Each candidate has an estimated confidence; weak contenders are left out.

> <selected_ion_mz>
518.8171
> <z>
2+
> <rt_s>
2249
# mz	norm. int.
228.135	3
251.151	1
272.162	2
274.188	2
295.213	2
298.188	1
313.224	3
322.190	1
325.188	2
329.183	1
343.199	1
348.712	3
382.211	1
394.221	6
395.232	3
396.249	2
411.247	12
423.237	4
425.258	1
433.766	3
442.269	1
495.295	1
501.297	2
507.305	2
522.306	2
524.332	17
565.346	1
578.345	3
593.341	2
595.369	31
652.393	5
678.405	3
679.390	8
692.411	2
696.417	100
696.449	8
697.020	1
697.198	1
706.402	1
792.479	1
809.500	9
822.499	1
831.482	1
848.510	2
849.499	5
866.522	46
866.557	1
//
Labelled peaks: y6 696.417, y8 866.522, y5 595.369, y4 524.332, y3 411.247, y7 809.500, y6-NH3 679.390, y3-NH3 394.221, y8-NH3 849.499, int(TALH) 423.237, y6-H2O 678.405, b3 228.135, y6++ 348.712, y5-NH3 578.345, y8++ 433.766, y4-NH3 507.305, y2 274.188, y8-H2O 848.510, int(GIT) 272.162, y7-H2O++ 396.249, int(ALH) 322.190, int(LH) 251.151, b5 442.269, y7-NH3 792.479, y5++ 298.188, int(GITA) 343.199, b6-H2O 495.295
Proposed peptides:
- GLGITALHVR - confident, 99%
Modified residues: none
Calculated monoisotopic mass: 1035.6189 Da
Error: +0.7 ppm
Share of listed intensity explained: 86%
Cleavages seen: 7 of 9
Neutral mass: 1035.620 Da

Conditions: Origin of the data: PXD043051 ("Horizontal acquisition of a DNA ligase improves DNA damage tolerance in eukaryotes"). Derived from Adineta vaga. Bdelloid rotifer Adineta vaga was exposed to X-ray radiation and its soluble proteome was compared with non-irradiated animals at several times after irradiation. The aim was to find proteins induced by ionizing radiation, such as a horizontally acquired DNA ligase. Conditions of this sample: material: whole animal soluble protein extract. The peptides come from proteins digested with trypsin. Instrument: timsTOF Pro.